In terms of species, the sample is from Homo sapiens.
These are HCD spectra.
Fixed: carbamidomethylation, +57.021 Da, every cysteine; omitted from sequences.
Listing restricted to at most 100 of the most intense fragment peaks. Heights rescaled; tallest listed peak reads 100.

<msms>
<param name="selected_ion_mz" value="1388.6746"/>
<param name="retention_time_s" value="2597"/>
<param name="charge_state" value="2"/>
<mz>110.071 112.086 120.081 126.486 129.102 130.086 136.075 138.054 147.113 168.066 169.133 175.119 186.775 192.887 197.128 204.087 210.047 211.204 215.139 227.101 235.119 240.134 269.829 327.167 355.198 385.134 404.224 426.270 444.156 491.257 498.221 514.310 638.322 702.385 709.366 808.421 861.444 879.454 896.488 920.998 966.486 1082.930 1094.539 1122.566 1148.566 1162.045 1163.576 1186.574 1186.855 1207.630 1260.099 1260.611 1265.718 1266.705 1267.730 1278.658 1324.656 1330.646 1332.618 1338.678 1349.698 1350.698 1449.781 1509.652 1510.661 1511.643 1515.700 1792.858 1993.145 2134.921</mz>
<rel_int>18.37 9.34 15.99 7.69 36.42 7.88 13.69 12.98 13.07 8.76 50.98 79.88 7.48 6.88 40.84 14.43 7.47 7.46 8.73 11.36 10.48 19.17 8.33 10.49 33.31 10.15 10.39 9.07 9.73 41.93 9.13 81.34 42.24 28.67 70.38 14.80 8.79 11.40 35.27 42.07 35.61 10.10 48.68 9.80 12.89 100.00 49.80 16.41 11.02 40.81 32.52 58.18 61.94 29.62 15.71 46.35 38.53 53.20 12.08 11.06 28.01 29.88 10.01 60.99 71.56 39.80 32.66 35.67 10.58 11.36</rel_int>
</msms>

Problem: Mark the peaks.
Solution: 175.12 y1, 404.22 y4, 491.26 y5, 638.32 y6, 709.37 y7, 808.42 y8, 879.45 y9, 966.49 y10, 1094.54 y11, 1207.63 y12, 1278.66 y13, 1349.70 y14, 1162.05 y23²⁺, 1260.10 y25²⁺, 355.20 b4, 861.44 y9-H2O, 240.13 b3-H2O, 1792.86 b18-H2O, 112.09 immonium R-NH3, 120.08 immonium F, 1260.61 y25²⁺ M+1, 1350.70 y14 M+1

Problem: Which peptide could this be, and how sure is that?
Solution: GTVPVPEGCSPCSVAALQSAVAFSASAR 99%

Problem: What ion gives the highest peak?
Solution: The ion observed at m/z 1162.045 is y23²⁺. It represents the last 23 residues (PEGCSPCSVAALQSAVAFSASAR), charge 2+.

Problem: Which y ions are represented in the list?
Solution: y1, y4, y5, y6, y7, y8, y9, y10, y11, y12, y13, y14, y23 and y25.